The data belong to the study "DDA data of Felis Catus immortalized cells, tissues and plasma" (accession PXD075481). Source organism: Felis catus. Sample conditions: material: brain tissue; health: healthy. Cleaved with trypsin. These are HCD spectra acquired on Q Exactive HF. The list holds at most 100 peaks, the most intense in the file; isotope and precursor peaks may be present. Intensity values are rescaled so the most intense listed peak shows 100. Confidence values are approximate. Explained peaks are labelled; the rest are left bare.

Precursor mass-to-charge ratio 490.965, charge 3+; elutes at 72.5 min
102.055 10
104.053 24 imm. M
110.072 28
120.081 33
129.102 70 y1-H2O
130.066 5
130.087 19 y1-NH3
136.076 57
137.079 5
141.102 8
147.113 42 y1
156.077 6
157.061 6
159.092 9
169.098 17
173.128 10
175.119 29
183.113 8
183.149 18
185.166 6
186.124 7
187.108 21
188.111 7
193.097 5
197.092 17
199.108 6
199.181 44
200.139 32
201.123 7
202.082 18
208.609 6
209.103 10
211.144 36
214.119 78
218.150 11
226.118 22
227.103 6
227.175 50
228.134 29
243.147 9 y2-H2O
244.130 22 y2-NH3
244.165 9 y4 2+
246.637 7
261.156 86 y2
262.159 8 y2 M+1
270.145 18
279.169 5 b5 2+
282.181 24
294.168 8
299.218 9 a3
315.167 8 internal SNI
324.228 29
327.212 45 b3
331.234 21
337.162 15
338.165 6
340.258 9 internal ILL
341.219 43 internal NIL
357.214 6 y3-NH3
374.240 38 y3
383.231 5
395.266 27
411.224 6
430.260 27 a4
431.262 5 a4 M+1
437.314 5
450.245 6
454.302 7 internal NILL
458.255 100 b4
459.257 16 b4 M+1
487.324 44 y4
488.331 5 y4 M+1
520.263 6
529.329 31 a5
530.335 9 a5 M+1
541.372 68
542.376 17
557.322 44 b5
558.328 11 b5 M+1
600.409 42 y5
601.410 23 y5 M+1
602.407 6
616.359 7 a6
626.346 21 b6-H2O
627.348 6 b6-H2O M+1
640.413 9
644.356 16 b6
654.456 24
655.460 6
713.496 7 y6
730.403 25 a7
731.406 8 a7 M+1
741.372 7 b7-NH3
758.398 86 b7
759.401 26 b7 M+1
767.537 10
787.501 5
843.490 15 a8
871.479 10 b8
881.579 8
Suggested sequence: RAVMVSNILLINK, confident
PTMs: none
Formula: C65H119N19O17S
Explained intensity: 51%
Cleavages seen: 10 of 12
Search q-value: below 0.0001
Protein's organism: Felis catus
Neutral mass: 1469.873 Da